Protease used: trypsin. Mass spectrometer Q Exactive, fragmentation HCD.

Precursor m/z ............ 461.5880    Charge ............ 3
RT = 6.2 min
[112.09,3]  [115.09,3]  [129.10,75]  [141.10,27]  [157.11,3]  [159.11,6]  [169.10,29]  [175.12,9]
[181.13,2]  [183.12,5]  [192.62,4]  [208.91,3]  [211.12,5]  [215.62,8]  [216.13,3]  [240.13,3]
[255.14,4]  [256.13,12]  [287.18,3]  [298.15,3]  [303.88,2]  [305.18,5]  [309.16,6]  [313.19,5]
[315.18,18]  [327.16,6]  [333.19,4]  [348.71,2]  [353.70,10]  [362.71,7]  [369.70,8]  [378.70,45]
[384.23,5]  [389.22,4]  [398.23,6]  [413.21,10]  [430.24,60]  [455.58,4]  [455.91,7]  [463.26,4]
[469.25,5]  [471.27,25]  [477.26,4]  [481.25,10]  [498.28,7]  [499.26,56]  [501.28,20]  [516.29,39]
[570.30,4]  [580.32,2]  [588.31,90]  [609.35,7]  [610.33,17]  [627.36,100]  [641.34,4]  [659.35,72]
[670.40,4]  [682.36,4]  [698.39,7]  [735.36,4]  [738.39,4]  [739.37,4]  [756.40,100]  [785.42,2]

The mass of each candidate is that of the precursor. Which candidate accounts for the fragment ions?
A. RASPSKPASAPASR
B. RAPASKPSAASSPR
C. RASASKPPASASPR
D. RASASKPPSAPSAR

(A)
Number of matched b and y ions: 15 for A, 3 for B, 8 for C and 10 for D.

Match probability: 0.99
Identified fragments: {"175.12": "y_1", "333.19": "y_3", "430.24": "y_4", "215.62": "y_4^2+", "501.28": "y_5", "588.31": "y_6", "659.35": "y_7", "756.40": "y_8", "378.70": "y_8^2+", "315.18": "b_3", "499.26": "b_5", "627.36": "b_6", "362.71": "b_7^2+", "398.23": "b_8^2+", "477.26": "b_10^2+", "157.11": "y_1-18", "413.21": "y_4-17", "570.30": "y_6-18", "641.34": "y_7-18", "738.39": "y_8-18", "739.37": "y_8-17", "369.70": "y_8-18^2+", "211.12": "b_2-17", "298.15": "b_3-17", "481.25": "b_5-18", "609.35": "b_6-18", "610.33": "b_6-17", "305.18": "b_6-18^2+", "353.70": "b_7-18^2+", "389.22": "b_8-18^2+", "287.18": "a_3", "471.27": "a_5", "455.58": "p-18^3+", "455.91": "p-17^3+", "141.10": "PA-28 internal", "169.10": "PA internal", "216.13": "SK internal", "240.13": "APA internal", "256.13": "ASP internal", "313.19": "PSK internal", "327.16": "PASA internal", "112.09": "immonium R-17"}